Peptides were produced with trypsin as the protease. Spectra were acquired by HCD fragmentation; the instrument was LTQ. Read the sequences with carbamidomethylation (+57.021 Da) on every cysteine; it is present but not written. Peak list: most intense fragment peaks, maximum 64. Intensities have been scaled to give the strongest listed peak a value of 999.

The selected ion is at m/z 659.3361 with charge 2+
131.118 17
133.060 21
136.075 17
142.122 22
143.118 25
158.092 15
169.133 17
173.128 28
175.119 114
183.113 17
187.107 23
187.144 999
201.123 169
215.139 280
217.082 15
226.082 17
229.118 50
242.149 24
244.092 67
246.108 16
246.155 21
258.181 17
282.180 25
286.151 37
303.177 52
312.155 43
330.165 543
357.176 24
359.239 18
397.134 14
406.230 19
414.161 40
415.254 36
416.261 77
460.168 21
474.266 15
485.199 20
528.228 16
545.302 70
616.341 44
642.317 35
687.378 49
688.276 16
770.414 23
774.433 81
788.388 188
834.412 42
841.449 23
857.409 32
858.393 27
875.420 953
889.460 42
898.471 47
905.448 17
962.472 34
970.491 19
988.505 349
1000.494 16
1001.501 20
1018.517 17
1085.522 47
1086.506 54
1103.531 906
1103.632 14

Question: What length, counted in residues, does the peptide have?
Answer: It contains 11 residues.

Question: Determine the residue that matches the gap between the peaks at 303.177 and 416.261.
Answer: For a gap of 113.084, the match is leucine or isoleucine (L/I), with residue mass 113.084.

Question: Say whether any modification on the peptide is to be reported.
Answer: No modification to report.

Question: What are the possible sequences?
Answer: TLDISENEIQR (confidence 99%)

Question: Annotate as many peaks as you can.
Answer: y1-NH3 (158.092) | internal IS-CO (173.128) | y1 (175.119) | internal IS-H2O (183.113) | a2 (187.144) | internal IS (201.123) | b2 (215.139) | internal SE (217.082) | internal EN-H2O (226.082) | internal LD (229.118) | internal IQ (242.149) | internal EN (244.092) | y2-NH3 (286.151) | y2 (303.177) | b3-H2O (312.155) | b3 (330.165) | internal NEI (357.176) | y3 (416.261) | internal SENE (460.168) | y4 (545.302) | y5-NH3 (642.317) | y6 (788.388) | y7-H2O (857.409) | y7-NH3 (858.393) | y7 (875.420) | y8-H2O (970.491) | y8 (988.505) | y9-H2O (1085.522) | y9-NH3 (1086.506) | y9 (1103.531)

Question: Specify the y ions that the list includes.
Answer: y1, y2, y3, y4, y6, y7, y8 and y9.

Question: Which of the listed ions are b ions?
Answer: b2 and b3.

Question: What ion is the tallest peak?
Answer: The peak at m/z 187.144 is the ion a2, which here means the first 2 residues (TL), charge 1+, minus CO.

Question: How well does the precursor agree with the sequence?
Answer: Calc. m/z 659.3359, error +0.3 ppm.